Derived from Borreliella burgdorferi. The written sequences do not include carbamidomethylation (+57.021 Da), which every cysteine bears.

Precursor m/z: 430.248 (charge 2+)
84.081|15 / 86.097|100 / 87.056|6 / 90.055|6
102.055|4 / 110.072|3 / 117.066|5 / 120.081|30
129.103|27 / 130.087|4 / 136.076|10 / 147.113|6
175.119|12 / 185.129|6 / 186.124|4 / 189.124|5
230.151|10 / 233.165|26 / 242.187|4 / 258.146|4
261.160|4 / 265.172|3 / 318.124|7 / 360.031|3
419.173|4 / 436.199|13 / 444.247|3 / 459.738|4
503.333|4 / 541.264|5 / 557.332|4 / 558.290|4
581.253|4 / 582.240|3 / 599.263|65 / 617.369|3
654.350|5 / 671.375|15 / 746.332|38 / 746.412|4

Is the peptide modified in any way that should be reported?
Yes, this peptide carries deamidation on N3.

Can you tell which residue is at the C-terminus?
The residue is alanine (A).

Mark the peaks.
86.097 is immonium L/I | 84.081 is immonium K-NH3 | 671.375 is b6 | 87.056 is immonium N | 90.055 is y1 | 189.124 is y2 | 654.350 is b6-NH3 | 242.187 is b2 | 746.412 is y7 | 557.332 is b5 | 444.247 is b4

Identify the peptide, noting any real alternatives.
{"LKN[Deamidated]SLNVA": "confident, 98%"}

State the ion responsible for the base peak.
m/z 86.097 represents immonium L/I, namely the immonium ion of leucine or isoleucine.

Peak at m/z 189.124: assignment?
Peak m/z 189.124 -> y2: the last 2 residues (VA), charge 1+.